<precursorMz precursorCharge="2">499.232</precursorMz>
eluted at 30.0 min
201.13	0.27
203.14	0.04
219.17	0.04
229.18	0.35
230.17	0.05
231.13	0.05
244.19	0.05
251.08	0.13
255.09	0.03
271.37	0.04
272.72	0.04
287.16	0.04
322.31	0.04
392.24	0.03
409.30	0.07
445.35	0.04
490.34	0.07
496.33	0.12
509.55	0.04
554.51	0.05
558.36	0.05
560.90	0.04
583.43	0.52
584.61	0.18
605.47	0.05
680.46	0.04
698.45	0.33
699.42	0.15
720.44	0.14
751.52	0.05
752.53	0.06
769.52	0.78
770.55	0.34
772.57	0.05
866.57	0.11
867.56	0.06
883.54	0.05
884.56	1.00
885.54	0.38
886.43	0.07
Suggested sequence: IDADSSSFR, probability 0.99
Mods: none
Formula: C41H64N12O17
Cleavages seen: 7 of 8
Residues the ladder does not order: F8-R9
Assigned peaks:
a2+ 201.13
b2+ 229.18
y2+ 322.31
y3-NH3+ 392.24
y3+ 409.30
parent-H2O++ 490.34
y4+ 496.33
y5+ 583.43
y5+ isotope 584.61
y6-H2O+ 680.46
y6+ 698.45
y6+ isotope 699.42
y7-H2O+ 751.52
y7-NH3+ 752.53
y7+ 769.52
y7+ isotope 770.55
y8-H2O+ 866.57
y8+ 884.56
y8+ isotope 885.54

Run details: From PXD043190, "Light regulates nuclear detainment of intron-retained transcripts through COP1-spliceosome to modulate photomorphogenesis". Species of origin: Arabidopsis thaliana. Recorded for this sample: genotype: DCS4 overexpression (Flag tag); treatment: immunoprecipitation bait DCS4 (Flag tag). Protease: trypsin. Spectra from Orbitrap Fusion, fragmentation method HCD. Fragment masses are of low resolution, good to about 0.5 m/z.